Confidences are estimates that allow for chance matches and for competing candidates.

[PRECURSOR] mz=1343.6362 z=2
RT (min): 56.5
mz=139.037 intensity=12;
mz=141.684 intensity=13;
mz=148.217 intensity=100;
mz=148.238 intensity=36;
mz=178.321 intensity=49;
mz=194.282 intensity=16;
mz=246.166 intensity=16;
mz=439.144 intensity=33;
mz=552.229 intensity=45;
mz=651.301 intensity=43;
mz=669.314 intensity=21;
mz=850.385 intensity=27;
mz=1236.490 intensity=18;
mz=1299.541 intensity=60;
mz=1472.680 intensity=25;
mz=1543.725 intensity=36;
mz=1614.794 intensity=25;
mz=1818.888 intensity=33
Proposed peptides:
1. EPDDLVQAGFAAQPNATANNASTAGGAK (confidence 60%)
Measured neutral mass: 2685.258 Da
Matched peaks:
mz=139.037 intensity=12 ann=n/a;
mz=141.684 intensity=13 ann=n/a;
mz=148.217 intensity=100 ann=n/a;
mz=148.238 intensity=36 ann=n/a;
mz=178.321 intensity=49 ann=n/a;
mz=194.282 intensity=16 ann=n/a;
mz=246.166 intensity=16 ann=n/a;
mz=439.144 intensity=33 ann=n/a;
mz=552.229 intensity=45 ann=b5-H2O;
mz=651.301 intensity=43 ann=b6-H2O;
mz=669.314 intensity=21 ann=b6;
mz=850.385 intensity=27 ann=n/a;
mz=1236.490 intensity=18 ann=n/a;
mz=1299.541 intensity=60 ann=n/a;
mz=1472.680 intensity=25 ann=n/a;
mz=1543.725 intensity=36 ann=n/a;
mz=1614.794 intensity=25 ann=y18;
mz=1818.888 intensity=33 ann=y20

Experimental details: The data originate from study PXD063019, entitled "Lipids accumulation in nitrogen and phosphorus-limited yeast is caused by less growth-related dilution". The study's record names Yarrowia lipolytica and Rhodotorula toruloides. Conditions of this sample: strain: IFO0880; material: cells; method: label-free data-dependent acquisition, Orbitrap Fusion Lumos. Proteins were cut into peptides with trypsin. The fragments were produced by HCD.